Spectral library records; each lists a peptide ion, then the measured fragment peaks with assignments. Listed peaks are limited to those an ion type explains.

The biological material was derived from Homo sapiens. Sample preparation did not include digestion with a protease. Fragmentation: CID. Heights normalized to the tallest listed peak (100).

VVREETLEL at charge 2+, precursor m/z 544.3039
243.1340 -> I=28 y2-H2O
261.1436 -> I=12 y2
355.2447 -> I=6 b3
469.7518 -> I=34 b8-H2O(2+)
475.2759 -> I=5 y4
478.7570 -> I=100 b8(2+)
613.3298 -> I=13 b5
714.3816 -> I=12 b6
733.3629 -> I=6 y6
827.4631 -> I=76 b7
889.4608 -> I=7 y7
956.5066 -> I=35 b8
How sure: 99%

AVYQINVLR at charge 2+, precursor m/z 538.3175
288.2033 -> I=13 y2
444.7523 -> I=8 y7-NH3(2+)
453.2639 -> I=100 y7(2+)
462.2339 -> I=8 b4
501.3146 -> I=32 y4
575.3208 -> I=16 b5
614.3982 -> I=32 y5
742.4621 -> I=19 y6
901.5118 -> I=9 b8
905.5200 -> I=27 y7
How sure: 99%